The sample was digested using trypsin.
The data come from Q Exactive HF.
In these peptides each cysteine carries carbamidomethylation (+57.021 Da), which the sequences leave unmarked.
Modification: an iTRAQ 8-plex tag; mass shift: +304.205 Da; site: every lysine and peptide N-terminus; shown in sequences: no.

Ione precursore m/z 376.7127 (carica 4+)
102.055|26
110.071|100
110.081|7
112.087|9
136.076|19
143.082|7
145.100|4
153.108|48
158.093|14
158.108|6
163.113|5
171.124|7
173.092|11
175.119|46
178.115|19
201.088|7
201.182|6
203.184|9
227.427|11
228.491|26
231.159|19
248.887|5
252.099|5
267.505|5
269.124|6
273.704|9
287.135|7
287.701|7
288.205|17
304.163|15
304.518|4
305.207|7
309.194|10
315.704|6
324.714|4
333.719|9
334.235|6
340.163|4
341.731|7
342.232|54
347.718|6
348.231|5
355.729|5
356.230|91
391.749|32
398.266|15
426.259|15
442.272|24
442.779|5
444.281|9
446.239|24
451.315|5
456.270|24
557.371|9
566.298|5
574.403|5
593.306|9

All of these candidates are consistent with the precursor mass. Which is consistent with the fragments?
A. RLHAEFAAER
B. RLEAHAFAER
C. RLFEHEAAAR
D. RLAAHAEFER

Answer: A, RLHAEFAAER.

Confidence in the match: 0.99
Peaks accounted for: 102.06 (imm. E), 110.07 (imm. H), 112.09 (imm. R-NH3), 143.08 (AA internal), 158.09 (y1-NH3), 173.09 (AE-CO internal), 175.12 (y1), 201.09 (AE internal), 231.16 (b1(2+)), 287.14 (y2-NH3), 287.70 (b2(2+)), 304.16 (y2), 304.52 (b5(3+)), 347.72 (b3-NH3(2+)), 356.23 (b3(2+)), 391.75 (b4(2+)), 446.24 (y4), 456.27 (b5(2+)), 557.37 (b2-NH3), 574.40 (b2), 593.31 (y5)